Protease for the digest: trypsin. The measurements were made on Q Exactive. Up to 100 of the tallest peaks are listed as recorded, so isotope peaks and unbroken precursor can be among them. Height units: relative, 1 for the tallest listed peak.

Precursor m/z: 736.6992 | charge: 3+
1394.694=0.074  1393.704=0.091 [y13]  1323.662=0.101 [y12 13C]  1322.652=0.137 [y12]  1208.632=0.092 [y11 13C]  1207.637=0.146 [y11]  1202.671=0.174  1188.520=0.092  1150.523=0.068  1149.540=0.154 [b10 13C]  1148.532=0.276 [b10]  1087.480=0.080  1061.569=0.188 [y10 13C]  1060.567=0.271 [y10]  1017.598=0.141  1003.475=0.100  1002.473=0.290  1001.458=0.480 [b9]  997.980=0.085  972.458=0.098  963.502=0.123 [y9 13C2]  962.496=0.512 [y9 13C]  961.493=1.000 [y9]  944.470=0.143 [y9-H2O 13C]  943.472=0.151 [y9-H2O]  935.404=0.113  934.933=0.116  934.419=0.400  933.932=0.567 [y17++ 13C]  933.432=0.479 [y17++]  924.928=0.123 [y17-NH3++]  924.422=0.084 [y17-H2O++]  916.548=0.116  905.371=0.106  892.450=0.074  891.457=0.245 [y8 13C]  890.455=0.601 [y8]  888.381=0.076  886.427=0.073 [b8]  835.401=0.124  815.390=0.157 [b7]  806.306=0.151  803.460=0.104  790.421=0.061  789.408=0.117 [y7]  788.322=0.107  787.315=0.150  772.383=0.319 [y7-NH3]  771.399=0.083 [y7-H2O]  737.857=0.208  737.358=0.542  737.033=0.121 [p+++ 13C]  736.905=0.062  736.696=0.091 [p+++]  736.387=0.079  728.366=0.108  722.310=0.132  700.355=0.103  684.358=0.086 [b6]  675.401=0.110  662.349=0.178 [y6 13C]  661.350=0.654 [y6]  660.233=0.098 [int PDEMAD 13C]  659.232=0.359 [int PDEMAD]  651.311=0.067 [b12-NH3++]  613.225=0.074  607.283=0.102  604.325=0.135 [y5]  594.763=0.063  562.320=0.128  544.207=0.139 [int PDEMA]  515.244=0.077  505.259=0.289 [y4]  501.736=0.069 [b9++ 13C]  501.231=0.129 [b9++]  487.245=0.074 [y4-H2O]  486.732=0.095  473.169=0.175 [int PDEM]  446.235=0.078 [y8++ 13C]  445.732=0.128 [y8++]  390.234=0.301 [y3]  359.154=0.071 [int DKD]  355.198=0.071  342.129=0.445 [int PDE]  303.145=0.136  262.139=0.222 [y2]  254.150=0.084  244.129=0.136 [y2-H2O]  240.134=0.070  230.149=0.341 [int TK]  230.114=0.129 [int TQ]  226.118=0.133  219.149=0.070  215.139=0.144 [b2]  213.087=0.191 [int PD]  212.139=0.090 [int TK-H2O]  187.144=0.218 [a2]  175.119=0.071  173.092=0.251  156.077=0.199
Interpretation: LTKPDEMADFVATQGVDKDK
Match probability: 99%
Mods: none
Monoisotopic mass: 2207.0780 Da
Intensity explained: 67%
Cleavages seen: 15 of 19
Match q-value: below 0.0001
Observed mass: 2207.076 Da
Likely interfering peptide: TALTDHLDTMAER (2+, m/z 737.35): 173.09 is b2; 175.12 is y1; 607.28 is y5; 722.31 is y6; 835.40 is y7; 972.46 is y8; 1087.48 is y9; 1188.52 is y10